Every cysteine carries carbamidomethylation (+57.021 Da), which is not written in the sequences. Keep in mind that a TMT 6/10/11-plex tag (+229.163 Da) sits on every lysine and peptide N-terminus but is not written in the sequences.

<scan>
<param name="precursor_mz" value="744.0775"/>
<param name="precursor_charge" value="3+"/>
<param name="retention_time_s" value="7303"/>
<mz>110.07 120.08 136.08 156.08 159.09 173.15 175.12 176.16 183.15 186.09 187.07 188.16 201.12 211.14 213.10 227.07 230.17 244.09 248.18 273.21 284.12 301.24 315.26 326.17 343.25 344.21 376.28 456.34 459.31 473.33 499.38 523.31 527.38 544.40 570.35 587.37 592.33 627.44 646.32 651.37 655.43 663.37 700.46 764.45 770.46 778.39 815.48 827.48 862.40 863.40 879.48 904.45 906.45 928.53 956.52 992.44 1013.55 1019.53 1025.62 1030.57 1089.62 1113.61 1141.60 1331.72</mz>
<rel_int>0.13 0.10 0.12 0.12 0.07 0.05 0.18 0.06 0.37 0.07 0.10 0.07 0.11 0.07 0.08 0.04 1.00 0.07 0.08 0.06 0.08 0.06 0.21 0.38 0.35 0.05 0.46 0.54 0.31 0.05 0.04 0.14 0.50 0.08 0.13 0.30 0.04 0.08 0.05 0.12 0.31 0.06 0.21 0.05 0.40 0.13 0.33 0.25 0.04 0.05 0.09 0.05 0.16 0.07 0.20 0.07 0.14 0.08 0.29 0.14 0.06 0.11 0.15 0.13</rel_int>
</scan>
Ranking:
#1 ILAQDGEGQPIDIQM[+15.9949]K | confident
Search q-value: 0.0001
Annotated peaks: intact tag 230.17 | b2 456.34 | b3 527.38 | y1 376.28 | b5 770.46 | internal PID 326.17 | b1 343.25 | y5-CH4SO 815.48 | y2-CH4SO 459.31 | b4 655.43 | y3-CH4SO 587.37 | y7-CH4SO 1025.62 | b6 827.48 | y4-CH4SO 700.46 | a1 315.26 | b7 956.52 | b9 1141.60 | b8 1013.55 | y2 523.31 | y3 651.37 | a9 1113.61 | y5 879.48 | a4 627.44 | internal GEG 244.09 | a7 928.53 | y7 1089.62 | y4 764.45 | a3 499.38

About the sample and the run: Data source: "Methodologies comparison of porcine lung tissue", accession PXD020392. The biological material was derived from Sus scrofa domesticus. Conditions of this sample: material: lung tissue; tmt mix: control and hydrogen sulfide inhalation lung samples; fraction: fraction 4. Protease used: trypsin. Tandem mass spectra were obtained on Orbitrap Fusion Lumos by means of HCD fragmentation.